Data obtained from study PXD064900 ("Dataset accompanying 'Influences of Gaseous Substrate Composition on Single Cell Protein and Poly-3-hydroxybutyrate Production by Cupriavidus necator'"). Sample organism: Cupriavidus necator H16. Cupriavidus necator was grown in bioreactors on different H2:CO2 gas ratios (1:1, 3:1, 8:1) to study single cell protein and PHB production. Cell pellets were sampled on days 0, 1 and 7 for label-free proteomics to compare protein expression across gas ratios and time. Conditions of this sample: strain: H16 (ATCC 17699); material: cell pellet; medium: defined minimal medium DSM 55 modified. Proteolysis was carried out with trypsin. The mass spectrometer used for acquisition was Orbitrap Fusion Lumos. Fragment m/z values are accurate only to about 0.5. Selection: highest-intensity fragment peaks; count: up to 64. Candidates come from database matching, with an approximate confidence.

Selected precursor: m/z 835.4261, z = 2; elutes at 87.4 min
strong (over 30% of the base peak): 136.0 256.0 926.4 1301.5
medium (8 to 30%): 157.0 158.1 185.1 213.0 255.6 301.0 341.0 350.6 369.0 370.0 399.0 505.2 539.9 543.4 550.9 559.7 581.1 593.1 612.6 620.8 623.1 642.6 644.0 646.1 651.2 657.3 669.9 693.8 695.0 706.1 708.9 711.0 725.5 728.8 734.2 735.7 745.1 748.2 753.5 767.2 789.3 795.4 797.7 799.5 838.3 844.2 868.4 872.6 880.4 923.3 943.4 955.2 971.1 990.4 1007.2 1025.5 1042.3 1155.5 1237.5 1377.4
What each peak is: {"y9": 990.4, "y12 +PDV": 1301.5, "y12^2": 651.2, "b2 +SP": 185.1, "b3 +A": 256.0, "b4 +L": 369.0, "b6 +PD": 581.1, "b10": 1025.5, "a2": 157.0}
Sequence: SPALPDVPTM[Oxidation]QEAGLK, 90%
Modifications: oxidation on M10 | Formula: C72H120N18O25S | Share of listed intensity explained: 26% | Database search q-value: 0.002 | Order not shown by the fragments: S1-P2, P5-D6, P8-M10, Q11-K16